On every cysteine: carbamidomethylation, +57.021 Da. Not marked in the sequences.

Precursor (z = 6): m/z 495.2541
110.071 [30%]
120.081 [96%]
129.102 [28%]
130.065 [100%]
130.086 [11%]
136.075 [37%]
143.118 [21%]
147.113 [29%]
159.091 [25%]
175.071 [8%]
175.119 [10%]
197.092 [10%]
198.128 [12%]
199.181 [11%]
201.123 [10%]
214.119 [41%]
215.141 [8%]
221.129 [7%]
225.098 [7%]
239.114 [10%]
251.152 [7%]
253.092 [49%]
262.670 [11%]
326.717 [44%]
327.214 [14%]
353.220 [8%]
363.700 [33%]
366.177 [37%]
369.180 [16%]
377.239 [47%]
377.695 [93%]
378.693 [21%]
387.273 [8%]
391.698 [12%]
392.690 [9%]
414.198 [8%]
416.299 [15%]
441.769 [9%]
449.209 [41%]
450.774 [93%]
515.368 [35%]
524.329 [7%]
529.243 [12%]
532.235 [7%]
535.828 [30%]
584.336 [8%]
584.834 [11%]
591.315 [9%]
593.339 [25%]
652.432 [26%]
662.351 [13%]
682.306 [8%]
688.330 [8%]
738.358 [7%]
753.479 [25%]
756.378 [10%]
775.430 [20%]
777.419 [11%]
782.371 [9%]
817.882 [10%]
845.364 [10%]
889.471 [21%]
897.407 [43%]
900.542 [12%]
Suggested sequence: DHLYGT[Dehydrated]LDPNTREWTDGLFTHVLRK
Assignment confidence: 0.55
Competing matches: DHLYGTLD[Dehydrated]PNTREWTDGLFTHVLRK 0.15; DHLYGTLDPNTREWT[Dehydrated]DGLFTHVLRK 0.05; DHLYGTLDPNT[Dehydrated]REWTDGLFTHVLRK 0.05
Localization is not certain.
Measured neutral mass: 2965.481 Da
Annotation, assuming the first: imm(F) (120.081), y7^2 (450.774), b2 (253.092), y6^2 (377.239), y5^2 (326.717), b8 (897.407), b8^2 (449.209), imm(Y) (136.075), b3 (366.177), y4 (515.368), imm(H) (110.071), y9^2 (535.828), y1 (147.113), y1-18 (129.102), y5 (652.432), imm(W) (159.091), y10^2 (593.339), y6 (753.479), int GT[Dehydrated]LD (369.180), y3 (416.299), y7 (900.542), b7^2 (391.698), b4 (529.243), y1-17 (130.086), y10-17^2 (584.834), int TH (239.114), y7-18^2 (441.769), b7 (782.371), y10-18^2 (584.336), int HL (251.152), a2 (225.098)

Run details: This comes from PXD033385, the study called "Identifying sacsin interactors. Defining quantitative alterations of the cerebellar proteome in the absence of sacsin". The study's record names Homo sapiens and Mus musculus. Recorded for this sample: strain: C57BL/6; material: cerebellum; genotype: wild type; extract: whole tissue lysate (8 M urea); method: Orbitrap Exploris 480. Cleaved with trypsin. The data were collected using HCD fragmentation.